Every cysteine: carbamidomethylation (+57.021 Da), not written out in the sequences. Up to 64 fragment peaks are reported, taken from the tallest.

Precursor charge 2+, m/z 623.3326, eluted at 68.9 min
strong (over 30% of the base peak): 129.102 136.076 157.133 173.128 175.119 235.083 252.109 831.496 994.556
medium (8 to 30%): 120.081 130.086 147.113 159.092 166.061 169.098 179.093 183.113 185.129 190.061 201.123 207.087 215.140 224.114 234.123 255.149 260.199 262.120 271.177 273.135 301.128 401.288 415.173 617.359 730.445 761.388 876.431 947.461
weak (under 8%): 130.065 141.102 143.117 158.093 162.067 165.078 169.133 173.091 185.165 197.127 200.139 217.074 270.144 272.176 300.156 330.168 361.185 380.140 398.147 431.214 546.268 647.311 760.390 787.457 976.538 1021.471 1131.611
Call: NHYTLSELLR (99%)
Elemental formula: C55H88N16O17
Calculated monoisotopic mass: 1244.6513 Da
Error: -0.6 ppm
Matched intensity: 60%
Protein's organism: Proteus mirabilis
Peak assignments: 136.08 = imm(Y), 158.09 = y_1-NH3, 173.13 = internal-LS-CO, 175.12 = y_1, 183.11 = internal-LS-H2O, 197.13 = internal-TL-H2O, 201.12 = internal-LS, 215.14 = internal-TL, 224.11 = a_2, 235.08 = b_2-NH3, 252.11 = b_2, 271.18 = y_2-NH3, 273.14 = internal-HY-CO, 301.13 = internal-HY, 330.17 = internal-LSE, 398.15 = b_3-NH3, 401.29 = y_3, 415.17 = b_3, 431.21 = internal-TLSE, 617.36 = y_5, 730.45 = y_6, 831.50 = y_7, 976.54 = y_8-H2O, 994.56 = y_8, 1131.61 = y_9

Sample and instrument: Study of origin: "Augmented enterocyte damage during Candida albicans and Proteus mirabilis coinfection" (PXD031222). Organisms in this study: Candida albicans and Proteus mirabilis HI4320. Conditions of this sample: strain: HI4320; medium: KBM cell culture medium; treatment: none (unconditioned medium); time: 5 h. The protease used was trypsin. Analysis was carried out on Q Exactive HF.